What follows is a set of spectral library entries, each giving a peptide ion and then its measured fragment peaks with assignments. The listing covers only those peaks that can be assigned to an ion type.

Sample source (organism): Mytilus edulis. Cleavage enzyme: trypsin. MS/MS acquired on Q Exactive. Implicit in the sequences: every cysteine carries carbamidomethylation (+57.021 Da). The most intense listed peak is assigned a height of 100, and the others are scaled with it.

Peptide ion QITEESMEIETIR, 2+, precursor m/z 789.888
175.119 <21> "y1",
203.102 <9> "int. TE-CO",
213.086 <12> "int. TE-H2O",
214.154 <55> "a2",
224.139 <13> "b2-H2O",
231.097 <11> "int. TE",
242.149 <9> "b2",
325.186 <9> "b3-H2O",
326.170 <20> "b3-NH3",
360.139 <9> "int. TEE",
389.249 <15> "y3",
518.295 <16> "y4",
631.378 <26> "y5",
760.416 <25> "y6",
780.878 <27> "precursor-H2O++",
781.380 <32> "precursor-NH3++",
891.463 <23> "y7",
978.488 <70> "y8",
1089.522 <9> "y9-H2O",
1107.540 <46> "y9",
1236.575 <33> "y10",
1319.630 <12> "y11-H2O",
1337.621 <100> "y11"
Certainty: 99%

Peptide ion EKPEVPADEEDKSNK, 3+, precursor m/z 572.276
129.102 <100> "y1-H2O",
147.112 <6> "y1",
169.096 <5> "b3-H2O++",
240.134 <42> "b2-H2O",
258.143 <4> "b2",
284.121 <15> "int. PAD",
326.170 <34> "int. PEV",
348.186 <10> "y3",
476.278 <10> "y4",
565.292 <11> "b5-H2O",
566.759 <39> "y10++",
583.304 <4> "b5",
591.299 <15> "y5",
616.288 <12> "y11++",
657.232 <6> "int. PADEED",
720.339 <11> "y6",
849.385 <5> "y7",
964.410 <5> "y8",
1035.453 <10> "y9",
1114.501 <11> "y10-H2O",
1115.482 <5> "y10-NH3",
1132.506 <74> "y10",
1231.580 <11> "y11"
Certainty: 99%

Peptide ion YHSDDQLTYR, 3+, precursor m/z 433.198
101.071 <7> "Imm-Q",
110.071 <30> "Imm-H",
136.075 <35> "Imm-Y",
158.092 <11> "y1-NH3",
175.118 <47> "y1",
197.128 <8> "int. LT-H2O",
215.138 <7> "int. LT",
225.097 <5> "int. HS",
237.122 <20> "int. TY-CO",
265.117 <5> "int. TY",
273.133 <12> "a2",
301.128 <63> "b2",
321.154 <10> "y2-NH3",
338.181 <36> "y2",
388.160 <8> "b3",
439.228 <100> "y3",
455.148 <6> "int. HSDD",
503.187 <12> "b4",
534.301 <8> "y4-H2O",
552.312 <31> "y4",
600.204 <10> "b5-H2O",
618.215 <22> "b5",
728.258 <5> "b6-H2O",
746.271 <18> "b6"
Certainty: 99%

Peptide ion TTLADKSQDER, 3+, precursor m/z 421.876
101.071 <11> "Imm-Q",
157.133 <19> "int. LA-CO",
175.106 <37> "a2",
175.118 <26> "y1",
185.091 <19> "b2-H2O",
185.127 <9> "int. LA",
203.102 <20> "b2",
244.128 <20> "int. DK",
304.160 <100> "y2",
381.688 <21> "y6++",
419.185 <12> "y3",
439.201 <18> "y7++",
474.720 <38> "y8++",
531.262 <15> "y9++",
547.244 <17> "y4",
616.261 <9> "y5-H2O",
634.276 <94> "y5",
762.368 <25> "y6",
877.397 <28> "y7",
948.432 <21> "y8"
Certainty: 99%

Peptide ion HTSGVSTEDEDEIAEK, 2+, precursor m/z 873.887
129.102 <32> "y1-H2O",
147.112 <51> "y1",
189.087 <21> "int. TS",
239.113 <100> "b2",
258.143 <39> "y2-H2O",
276.155 <24> "y2",
347.192 <56> "y3",
464.224 <25> "b5-H2O",
482.233 <30> "b5",
589.313 <29> "y5",
864.882 <55> "precursor-H2O++",
1265.535 <87> "y11",
1287.483 <96> "b12",
1609.700 <36> "y15"
Certainty: 99%